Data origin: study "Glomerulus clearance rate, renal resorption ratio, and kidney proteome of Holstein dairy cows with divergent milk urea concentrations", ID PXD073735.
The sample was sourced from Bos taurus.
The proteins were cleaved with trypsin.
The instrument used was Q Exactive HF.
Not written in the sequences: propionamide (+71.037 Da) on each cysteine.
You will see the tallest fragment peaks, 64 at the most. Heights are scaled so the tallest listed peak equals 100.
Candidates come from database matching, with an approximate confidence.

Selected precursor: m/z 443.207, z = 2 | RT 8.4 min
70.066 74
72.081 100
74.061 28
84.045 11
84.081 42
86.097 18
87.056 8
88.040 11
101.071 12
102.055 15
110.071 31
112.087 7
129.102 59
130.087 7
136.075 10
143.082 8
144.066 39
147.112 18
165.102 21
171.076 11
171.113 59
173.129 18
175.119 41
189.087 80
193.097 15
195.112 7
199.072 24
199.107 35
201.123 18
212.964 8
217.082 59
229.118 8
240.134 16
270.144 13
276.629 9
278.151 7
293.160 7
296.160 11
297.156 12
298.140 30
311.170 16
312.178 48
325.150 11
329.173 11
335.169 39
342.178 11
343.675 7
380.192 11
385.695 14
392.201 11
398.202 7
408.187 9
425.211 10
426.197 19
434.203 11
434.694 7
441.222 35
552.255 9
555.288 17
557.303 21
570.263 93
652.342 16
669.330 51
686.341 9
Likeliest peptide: DTVEEHR [secure]
Molecular formula: C35H56N12O15; Calculated mass: 884.3988 Da; Share of listed intensity explained: 53%; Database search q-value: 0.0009; Protein: Tryptophan--tRNA ligase, cytoplasmic (WARS1, P17248); Position in protein: 387-393; Species: Bos taurus; Precursor neutral mass: 884.399 Da; Stretches of unproven order: none
Peaks accounted for:
- imm(V), 72.081
- y4, 570.263
- a2, 189.087
- b2, 217.082
- y5, 669.330
- y2, 312.178
- y1, 175.119
- y5^2, 335.169
- y3, 441.222
- imm(H), 110.071
- b3-H2O, 298.140
- imm(T), 74.061
- b2-H2O, 199.072
- int. TV-CO, 173.129
- int. TV, 201.123
- imm(E), 102.055
- y6^2, 385.695
- precursor-H2O^2, 434.203
- imm(E-H2O), 84.045
- a1, 88.040
- y4-H2O, 552.255
- y4-H2O^2, 276.629
- int. VE, 229.118
- imm(R-NH3), 112.087
- precursor-NH3^2, 434.694